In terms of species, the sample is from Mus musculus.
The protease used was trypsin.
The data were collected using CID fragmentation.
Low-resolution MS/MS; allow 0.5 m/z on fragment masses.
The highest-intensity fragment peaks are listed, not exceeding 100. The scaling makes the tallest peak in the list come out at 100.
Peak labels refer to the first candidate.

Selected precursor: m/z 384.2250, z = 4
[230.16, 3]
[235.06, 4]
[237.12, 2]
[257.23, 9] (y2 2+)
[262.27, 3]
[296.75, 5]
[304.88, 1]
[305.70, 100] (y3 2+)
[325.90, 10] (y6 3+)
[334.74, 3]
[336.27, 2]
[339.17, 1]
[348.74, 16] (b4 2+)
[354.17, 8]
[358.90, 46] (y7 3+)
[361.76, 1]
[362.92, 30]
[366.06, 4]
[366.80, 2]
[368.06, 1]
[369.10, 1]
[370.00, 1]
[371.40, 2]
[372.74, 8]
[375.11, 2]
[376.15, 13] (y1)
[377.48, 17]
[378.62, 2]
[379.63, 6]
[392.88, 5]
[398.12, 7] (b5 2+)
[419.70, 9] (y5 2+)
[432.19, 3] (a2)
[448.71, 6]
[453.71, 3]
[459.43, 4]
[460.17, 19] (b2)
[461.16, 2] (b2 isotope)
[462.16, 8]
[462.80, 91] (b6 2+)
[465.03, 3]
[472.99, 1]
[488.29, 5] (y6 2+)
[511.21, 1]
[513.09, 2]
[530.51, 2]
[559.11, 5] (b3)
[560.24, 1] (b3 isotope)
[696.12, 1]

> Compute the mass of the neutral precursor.
1532.871 Da, where the mass equals 4 times (m/z − 1.00728).

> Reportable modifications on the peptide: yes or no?
Yes. Present: a TMT 6/10/11-plex tag on the N-terminus and a TMT 6/10/11-plex tag on K9.

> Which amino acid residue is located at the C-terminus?
The residue is lysine (K).

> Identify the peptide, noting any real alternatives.
[TMT6plex]-TEVHVEPHK[TMT6plex]
Match confidence: almost certain, 99%
Also possible: none in contention

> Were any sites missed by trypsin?
No missed cleavages.

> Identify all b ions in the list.
b2, b3, b4, b5 and b6.

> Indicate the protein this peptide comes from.
Ubiquitin-associated and SH3 domain-containing protein B (Ubash3b, Q8BGG7), residues 189 to 197.